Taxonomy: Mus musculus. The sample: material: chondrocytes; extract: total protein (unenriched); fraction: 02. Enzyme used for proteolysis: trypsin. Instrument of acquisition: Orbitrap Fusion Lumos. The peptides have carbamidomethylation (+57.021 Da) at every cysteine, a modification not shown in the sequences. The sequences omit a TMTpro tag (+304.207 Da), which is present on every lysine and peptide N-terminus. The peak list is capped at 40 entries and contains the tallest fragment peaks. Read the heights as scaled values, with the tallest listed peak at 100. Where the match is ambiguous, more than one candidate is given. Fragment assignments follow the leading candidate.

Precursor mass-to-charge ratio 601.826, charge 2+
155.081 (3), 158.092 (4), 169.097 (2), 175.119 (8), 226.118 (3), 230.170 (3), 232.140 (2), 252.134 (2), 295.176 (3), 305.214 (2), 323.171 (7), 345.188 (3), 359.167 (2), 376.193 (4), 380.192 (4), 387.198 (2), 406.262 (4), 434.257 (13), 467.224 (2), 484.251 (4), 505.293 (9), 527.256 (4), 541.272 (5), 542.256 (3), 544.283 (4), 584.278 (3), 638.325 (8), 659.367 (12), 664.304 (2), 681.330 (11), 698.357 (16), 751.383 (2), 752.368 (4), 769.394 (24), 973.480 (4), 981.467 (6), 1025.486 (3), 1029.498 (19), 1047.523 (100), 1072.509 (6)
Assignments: 175.119 y1+ +R; 232.140 y2+ +G; 376.193 y4+ +GS; 544.283 y6+ +PA; 698.357 y8+ +PG; 769.394 y9+ +A; 434.257 b1+ +E; 505.293 b2+ +A; 659.367 b4+ +PG; 158.092 y1-NH3+; 359.167 y4-NH3+; 527.256 y6-NH3+; 584.278 y7-NH3+; 681.330 y8-NH3+; 751.383 y9-H2O+; 752.368 y9-NH3+; 406.262 a1+; 226.118 internal APG; 252.134 internal PGP; 323.171 internal APGP; 380.192 internal PGPAG; 467.224 internal PGPAGS; 305.214 tag ion
Assignment: EAPGPAGSGR
Match confidence: almost certain, 99%
Mods: only the fixed ones
Theoretical neutral mass: 1201.6376 Da
Share of listed intensity explained: 46%
Bond coverage: 6 of 9
Protein: Telomerase RNA component interacting RNase (Trir, Q9D735)
Protein positions: 14-23
Species: Mus musculus
Measured neutral mass: 1201.637 Da
Order taken from the database: P3-G4, P5-A6, G7-S8